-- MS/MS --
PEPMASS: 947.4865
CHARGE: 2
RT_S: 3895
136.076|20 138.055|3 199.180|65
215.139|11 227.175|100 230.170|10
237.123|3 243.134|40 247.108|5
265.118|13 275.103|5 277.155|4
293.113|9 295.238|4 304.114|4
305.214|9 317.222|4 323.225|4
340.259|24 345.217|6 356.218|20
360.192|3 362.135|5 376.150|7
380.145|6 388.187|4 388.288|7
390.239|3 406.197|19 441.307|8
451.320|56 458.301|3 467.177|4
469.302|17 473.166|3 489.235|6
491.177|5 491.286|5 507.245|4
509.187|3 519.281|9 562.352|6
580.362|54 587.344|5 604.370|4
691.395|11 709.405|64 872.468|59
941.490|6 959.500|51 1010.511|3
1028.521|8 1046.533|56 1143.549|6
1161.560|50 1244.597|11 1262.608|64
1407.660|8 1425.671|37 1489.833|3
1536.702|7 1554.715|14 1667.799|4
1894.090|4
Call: LLLEYTDSSYEEK[TMTpro] (confident, 99%)
Theoretical neutral mass: 1892.9580 Da | Cleavages seen: 11 of 12 | Observed mass: 1892.958 Da | Order taken from the database: none
Peaks accounted for:
ion	m/z
y1	451.320
y2	580.362
y3	709.405
y4	872.468
y5	959.500
y6	1046.533
y7	1161.560
y8	1262.608
y9	1425.671
y10	1554.715
y11	1667.799
b2	227.175
b3	340.259
b4	469.302
y2-H2O	562.352
y3-H2O	691.395
y5-H2O	941.490
y6-H2O	1028.521
y7-H2O	1143.549
y8-H2O	1244.597
y9-H2O	1407.660
y10-H2O	1536.702
a2	199.180
a4	441.307
LE-CO internal	215.139
YT-CO internal	237.123
LE internal	243.134
YT-H2O internal	247.108
YT internal	265.118
EY-H2O internal	275.103
EY internal	293.113
TDS internal	304.114
LLE internal	356.218
YTD-H2O internal	362.135
YTD internal	380.145
LEY-H2O internal	388.187
LEY internal	406.197
YTDS internal	467.177
LEYT internal	507.245
EYTD internal	509.187
LLEY internal	519.281
imm Y	136.076
tag ion	305.214

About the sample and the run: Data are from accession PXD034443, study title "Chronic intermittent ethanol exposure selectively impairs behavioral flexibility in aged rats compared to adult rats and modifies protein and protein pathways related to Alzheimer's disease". The specimen is from Rattus norvegicus. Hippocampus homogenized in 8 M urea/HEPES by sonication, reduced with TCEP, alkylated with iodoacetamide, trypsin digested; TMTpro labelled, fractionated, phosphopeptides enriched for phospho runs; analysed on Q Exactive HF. Sample conditions: material: hippocampus; time: young adult (8 weeks old at start); tmt mix: ethanol gavage and water gavage rats; fraction: 15. enzyme=trypsin. Mass spectrometer used: Q Exactive HF.